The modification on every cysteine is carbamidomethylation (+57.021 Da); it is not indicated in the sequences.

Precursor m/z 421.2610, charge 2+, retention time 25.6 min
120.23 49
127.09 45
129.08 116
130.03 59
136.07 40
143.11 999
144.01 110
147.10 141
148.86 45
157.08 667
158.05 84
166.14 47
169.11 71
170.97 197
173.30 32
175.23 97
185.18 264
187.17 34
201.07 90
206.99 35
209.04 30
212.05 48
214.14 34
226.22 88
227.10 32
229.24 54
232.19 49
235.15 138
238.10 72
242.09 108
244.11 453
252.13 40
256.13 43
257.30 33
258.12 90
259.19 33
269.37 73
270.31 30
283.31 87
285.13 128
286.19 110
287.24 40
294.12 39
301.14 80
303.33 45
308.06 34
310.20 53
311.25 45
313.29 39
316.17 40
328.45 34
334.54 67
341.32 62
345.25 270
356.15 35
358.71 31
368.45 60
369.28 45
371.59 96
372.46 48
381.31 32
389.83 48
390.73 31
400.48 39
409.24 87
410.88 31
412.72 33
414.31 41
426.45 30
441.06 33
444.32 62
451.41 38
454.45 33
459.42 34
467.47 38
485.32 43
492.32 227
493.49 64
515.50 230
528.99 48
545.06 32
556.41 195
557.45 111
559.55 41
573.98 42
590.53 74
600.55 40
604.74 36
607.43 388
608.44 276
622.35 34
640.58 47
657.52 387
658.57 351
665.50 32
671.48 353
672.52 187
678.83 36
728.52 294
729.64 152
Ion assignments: 147.10: y1, 244.11: y2, 345.25: y3, 444.32: y4, 657.52: y7, 728.52: y8, 185.18: b2, 242.09: b3, 129.08: y1-H2O, 226.22: y2-H2O, 157.08: a2, 729.64: y8 isotope
Rank 1: IAGGVVTPK
Match probability: 0.99
PTMs: none
Monoisotopic mass: 840.5069 Da
Precursor mass error: +0.6 ppm
Share of listed intensity explained: 29%
From protein: Sulfite reductase [NADPH] hemoprotein beta-component (cysI, A9W4X6)
Protein positions: 116-124
Species: Methylorubrum extorquens

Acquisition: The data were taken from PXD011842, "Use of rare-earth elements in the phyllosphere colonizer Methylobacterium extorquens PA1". Sample from Methylorubrum extorquens PA1. Conditions of this sample: strain: PA1; material: bacterial cells. Protease for the digest: trypsin. Instrument: Orbitrap Fusion; fragmentation: HCD. Low-resolution MS/MS; allow 0.5 m/z on fragment masses.